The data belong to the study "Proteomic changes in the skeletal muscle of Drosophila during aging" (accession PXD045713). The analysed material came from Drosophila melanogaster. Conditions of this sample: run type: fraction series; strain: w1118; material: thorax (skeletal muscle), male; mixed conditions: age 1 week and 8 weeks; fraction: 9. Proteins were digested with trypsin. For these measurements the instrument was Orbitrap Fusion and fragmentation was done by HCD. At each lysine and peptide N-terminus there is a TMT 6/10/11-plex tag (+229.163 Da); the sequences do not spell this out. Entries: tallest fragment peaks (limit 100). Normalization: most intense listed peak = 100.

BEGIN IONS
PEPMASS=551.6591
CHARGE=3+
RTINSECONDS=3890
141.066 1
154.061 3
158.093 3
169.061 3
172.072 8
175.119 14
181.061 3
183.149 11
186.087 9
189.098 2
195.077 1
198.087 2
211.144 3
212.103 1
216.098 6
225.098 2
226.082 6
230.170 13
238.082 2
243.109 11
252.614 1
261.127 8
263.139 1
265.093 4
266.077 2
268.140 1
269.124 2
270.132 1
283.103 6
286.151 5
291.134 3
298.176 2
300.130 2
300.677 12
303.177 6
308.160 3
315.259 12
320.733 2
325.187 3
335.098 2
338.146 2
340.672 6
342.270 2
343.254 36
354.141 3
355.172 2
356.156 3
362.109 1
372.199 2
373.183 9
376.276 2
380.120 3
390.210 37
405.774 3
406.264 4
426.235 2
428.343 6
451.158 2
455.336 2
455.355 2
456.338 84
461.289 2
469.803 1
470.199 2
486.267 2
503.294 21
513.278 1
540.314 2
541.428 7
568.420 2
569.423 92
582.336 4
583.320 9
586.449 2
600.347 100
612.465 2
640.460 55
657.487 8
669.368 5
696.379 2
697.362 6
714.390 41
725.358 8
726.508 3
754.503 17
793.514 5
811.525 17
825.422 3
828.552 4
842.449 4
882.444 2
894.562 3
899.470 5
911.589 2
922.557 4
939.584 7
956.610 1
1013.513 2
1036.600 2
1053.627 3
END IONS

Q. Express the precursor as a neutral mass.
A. That works out to 1651.955 Da: (m/z − 1.00728) × 3.

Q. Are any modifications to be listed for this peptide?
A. No, none to report.

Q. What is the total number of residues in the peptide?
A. 13 residues.

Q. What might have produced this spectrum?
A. IIIANGQNPISQR - secure, 99%

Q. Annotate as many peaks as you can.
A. 158.093: y1-17, 172.072: internal-NG, 175.119: y1, 183.149: internal-PI-28, 186.087: internal-AN, 198.087: internal-SQ-18, 211.144: internal-PI, 212.103: internal-NP, 216.098: internal-SQ, 230.170: cleaved tag, 243.109: internal-QN, 286.151: y2-17, 298.176: internal-PIS, 300.130: internal-NGQ, 300.677: y5^2+, 303.177: y2, 315.259: a1, 325.187: internal-NPI, 343.254: b1, 372.199: y3-18, 373.183: y3-17, 390.210: y3, 426.235: internal-PISQ, 428.343: a2, 456.338: b2, 486.267: y4-17, 503.294: y4, 541.428: a3, 569.423: b3, 582.336: y5-18, 583.320: y5-17, 600.347: y5, 612.465: a4, 640.460: b4, 696.379: y6-18, 697.362: y6-17, 714.390: y6, 726.508: a5, 754.503: b5, 793.514: b6-18, 811.525: b6, 825.422: y7-17, 842.449: y7, 882.444: y8-17, 899.470: y8, 911.589: a7, 922.557: b7-17, 939.584: b7, 1013.513: y9, 1036.600: b8-17, 1053.627: b8

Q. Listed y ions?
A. y1, y2, y3, y4, y5, y6, y7, y8 and y9.

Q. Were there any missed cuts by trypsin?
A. No missed cleavages.